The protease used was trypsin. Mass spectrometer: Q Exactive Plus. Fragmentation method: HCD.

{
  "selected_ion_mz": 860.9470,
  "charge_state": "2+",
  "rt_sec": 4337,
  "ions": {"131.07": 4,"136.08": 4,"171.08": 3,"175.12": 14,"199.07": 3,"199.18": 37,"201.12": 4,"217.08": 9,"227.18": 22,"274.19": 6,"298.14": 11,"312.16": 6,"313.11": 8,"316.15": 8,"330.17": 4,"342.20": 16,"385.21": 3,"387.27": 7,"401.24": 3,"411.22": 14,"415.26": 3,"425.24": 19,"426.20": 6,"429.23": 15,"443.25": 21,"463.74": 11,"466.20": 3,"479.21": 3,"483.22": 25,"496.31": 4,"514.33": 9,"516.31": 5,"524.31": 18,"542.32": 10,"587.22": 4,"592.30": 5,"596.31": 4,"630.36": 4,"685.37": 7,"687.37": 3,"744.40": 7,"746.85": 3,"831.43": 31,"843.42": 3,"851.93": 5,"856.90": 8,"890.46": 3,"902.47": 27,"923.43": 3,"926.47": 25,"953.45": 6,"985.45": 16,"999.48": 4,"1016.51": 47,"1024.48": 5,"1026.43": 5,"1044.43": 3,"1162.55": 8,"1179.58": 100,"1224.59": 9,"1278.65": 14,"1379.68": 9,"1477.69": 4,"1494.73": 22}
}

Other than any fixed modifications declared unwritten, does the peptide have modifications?
The answer is no.

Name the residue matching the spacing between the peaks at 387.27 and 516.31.
The gap amounts to 129.04; the matching residue is glutamate (E) at residue mass 129.04.

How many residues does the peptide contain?
It has 15 residues.

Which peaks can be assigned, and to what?
136.08  Imm-Y
175.12  y1
199.07  internal DT-H2O
199.18  a2
201.12  internal TV
217.08  internal DT
227.18  b2
274.19  y2
298.14  internal DTV-H2O
312.16  internal IDT-H2O
316.15  internal DTV
330.17  internal IDT
342.20  b3
387.27  y3
415.26  a4
425.24  b4-H2O
429.23  internal IDTV
443.25  b4
479.21  internal DTVY
514.33  a5
516.31  y4
524.31  b5-H2O
542.32  b5
630.36  y5
687.37  b6-H2O
744.40  y6
831.43  y7
890.46  b8
902.47  y8
999.48  y9-NH3
1016.51  y9
1162.55  y10-NH3
1179.58  y10
1278.65  y11
1379.68  y12
1477.69  y13-NH3
1494.73  y13

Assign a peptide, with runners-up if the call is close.
IIDTVYNASNNELVR (firm, 99%)

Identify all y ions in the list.
y1, y2, y3, y4, y5, y6, y7, y8, y9, y10, y11, y12 and y13.

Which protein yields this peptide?
40S ribosomal protein S8 (WBGene00108056, A0A8R1UBR8, Pristionchus pacificus), residues 78 to 92 (not unique: other genes encoding it, 1).